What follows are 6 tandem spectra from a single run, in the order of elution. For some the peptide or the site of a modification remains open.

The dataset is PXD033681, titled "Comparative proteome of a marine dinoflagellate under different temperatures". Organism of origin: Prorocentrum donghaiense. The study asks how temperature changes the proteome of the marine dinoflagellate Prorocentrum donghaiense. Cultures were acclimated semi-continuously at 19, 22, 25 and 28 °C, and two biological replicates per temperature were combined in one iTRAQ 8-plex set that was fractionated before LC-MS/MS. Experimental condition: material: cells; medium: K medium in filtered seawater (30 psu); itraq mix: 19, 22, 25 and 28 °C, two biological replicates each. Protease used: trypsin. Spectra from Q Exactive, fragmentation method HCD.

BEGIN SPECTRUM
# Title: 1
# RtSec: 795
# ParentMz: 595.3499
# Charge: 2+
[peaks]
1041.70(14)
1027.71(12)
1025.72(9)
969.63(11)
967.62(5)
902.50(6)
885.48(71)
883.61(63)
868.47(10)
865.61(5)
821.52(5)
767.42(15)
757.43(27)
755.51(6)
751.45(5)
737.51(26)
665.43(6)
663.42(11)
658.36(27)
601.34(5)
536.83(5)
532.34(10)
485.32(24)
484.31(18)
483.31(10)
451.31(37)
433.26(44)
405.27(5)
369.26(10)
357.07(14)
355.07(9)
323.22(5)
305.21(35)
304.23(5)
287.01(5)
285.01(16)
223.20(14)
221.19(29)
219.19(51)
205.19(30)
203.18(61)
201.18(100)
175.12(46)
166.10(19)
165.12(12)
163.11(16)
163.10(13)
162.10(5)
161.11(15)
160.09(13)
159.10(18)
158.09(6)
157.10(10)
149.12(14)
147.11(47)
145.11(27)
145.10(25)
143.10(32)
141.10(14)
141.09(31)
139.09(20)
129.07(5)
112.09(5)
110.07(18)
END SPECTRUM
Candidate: [iTRAQ8plex]-QVGGQQIR
How sure: favoured
Could also be: none
Fragment assignments:
  112.09 imm. R-17
  158.09 y1-17
  175.12 y1
  405.27 a1
  532.34 b2
  601.34 y5
  658.36 y6
  757.43 y7
  885.48 b6-17
  902.50 b6

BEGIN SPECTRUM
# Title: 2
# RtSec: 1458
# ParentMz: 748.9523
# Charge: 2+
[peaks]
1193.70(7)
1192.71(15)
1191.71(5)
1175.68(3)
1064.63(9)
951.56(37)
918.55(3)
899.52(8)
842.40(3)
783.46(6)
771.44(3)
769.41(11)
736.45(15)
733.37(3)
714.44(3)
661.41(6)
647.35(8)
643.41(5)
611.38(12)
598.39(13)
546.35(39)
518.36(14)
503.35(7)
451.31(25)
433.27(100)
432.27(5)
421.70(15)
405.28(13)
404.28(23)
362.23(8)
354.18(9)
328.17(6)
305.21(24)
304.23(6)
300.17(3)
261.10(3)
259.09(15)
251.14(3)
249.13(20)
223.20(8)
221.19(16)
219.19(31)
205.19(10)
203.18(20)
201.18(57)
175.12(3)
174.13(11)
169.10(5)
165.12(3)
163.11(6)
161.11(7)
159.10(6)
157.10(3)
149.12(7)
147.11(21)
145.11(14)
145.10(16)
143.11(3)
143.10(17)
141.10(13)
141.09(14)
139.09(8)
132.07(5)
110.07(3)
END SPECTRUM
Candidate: [iTRAQ8plex]-QLPAGQFK[iTRAQ8plex]
How sure: favoured
Could also be: none
Fragment assignments:
  305.21 tag ion
  354.18 int(PAGQ)
  405.28 a1
  433.27 b1
  451.31 y1
  518.36 a2
  546.35 b2
  598.39 y2
  643.41 b3
  714.44 b4
  783.46 y4
  899.52 b6
  951.56 y6
  1064.63 y7

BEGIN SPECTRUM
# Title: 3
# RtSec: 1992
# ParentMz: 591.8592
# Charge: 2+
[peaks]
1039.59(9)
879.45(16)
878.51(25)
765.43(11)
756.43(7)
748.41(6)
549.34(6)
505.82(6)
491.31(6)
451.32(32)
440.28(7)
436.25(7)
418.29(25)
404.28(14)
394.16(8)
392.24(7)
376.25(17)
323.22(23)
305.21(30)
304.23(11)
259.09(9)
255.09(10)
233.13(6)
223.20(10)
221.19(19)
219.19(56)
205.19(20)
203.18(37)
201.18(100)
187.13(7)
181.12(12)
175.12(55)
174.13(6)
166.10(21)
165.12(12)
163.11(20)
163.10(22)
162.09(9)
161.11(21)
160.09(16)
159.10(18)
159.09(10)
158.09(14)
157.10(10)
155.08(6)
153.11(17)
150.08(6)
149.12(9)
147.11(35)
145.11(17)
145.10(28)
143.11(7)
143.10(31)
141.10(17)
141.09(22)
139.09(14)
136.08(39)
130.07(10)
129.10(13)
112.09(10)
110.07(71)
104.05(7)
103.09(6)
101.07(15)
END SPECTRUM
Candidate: unknown

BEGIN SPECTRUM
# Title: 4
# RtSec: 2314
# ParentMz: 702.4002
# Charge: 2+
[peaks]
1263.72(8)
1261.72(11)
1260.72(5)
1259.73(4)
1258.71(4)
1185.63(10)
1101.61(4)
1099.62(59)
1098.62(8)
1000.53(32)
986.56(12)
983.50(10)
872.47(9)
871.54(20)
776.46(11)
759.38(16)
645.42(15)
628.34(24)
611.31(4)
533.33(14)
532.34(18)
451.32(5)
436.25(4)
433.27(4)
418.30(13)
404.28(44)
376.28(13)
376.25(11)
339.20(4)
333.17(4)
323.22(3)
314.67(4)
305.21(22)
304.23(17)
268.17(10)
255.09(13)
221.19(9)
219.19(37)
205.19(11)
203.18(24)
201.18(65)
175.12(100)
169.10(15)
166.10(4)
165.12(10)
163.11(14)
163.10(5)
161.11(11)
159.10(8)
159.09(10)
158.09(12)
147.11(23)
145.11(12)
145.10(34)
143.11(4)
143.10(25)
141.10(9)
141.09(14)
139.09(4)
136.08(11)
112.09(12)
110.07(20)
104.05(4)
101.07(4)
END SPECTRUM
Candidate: [iTRAQ8plex]-VQLMPAVADR
How sure: favoured
Could also be: none
Fragment assignments:
  101.07 imm. Q
  104.05 imm. M
  112.09 imm. R-17
  158.09 y1-17
  175.12 y1
  268.17 int(PAV)
  305.21 tag ion
  314.67 y6(2+)
  339.20 int(PAVA)
  376.28 a1
  404.28 b1
  532.34 b2
  611.31 y6-17
  628.34 y6
  645.42 b3
  759.38 y7
  776.46 b4
  872.47 y8
  983.50 y9-17
  1000.53 y9

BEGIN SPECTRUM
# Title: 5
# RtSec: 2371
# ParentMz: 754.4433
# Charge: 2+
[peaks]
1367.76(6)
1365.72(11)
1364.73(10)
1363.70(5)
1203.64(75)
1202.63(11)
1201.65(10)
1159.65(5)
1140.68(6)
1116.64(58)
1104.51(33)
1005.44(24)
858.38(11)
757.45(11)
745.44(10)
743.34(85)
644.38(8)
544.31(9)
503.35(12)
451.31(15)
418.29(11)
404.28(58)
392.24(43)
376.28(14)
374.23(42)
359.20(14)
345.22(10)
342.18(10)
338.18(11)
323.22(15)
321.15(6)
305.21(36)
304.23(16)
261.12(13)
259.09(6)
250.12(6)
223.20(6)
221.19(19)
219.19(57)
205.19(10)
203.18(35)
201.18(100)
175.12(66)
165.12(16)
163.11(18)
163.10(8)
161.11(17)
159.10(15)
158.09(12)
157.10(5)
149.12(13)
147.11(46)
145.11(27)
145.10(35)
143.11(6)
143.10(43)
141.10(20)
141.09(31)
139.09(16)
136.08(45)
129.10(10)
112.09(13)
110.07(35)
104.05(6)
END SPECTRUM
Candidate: no confident match

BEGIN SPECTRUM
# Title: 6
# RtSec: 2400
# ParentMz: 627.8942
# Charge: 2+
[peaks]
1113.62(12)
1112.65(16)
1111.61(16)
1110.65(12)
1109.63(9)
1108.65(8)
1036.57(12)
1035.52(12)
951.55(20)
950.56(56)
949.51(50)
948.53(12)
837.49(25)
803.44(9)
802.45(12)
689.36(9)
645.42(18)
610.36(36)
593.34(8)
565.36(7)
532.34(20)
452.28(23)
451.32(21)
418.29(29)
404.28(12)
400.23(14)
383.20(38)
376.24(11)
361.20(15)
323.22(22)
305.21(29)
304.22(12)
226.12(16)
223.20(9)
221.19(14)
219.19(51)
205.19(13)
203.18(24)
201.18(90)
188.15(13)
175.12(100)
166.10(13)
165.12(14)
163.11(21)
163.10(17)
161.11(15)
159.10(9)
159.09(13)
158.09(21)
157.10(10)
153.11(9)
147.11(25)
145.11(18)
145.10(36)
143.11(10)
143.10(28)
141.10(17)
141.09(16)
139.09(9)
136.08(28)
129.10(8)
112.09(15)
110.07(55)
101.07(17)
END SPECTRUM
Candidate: [iTRAQ8plex]-LNLPLPQR
How sure: outside chance
Could also be: none
Fragment assignments:
  101.07 imm. Q
  112.09 imm. R-17
  158.09 y1-17
  175.12 y1
  305.21 tag ion
  383.20 y3-17
  400.23 y3
  418.29 b1
  532.34 b2
  593.34 y5-17
  610.36 y5
  645.42 b3
  837.49 y7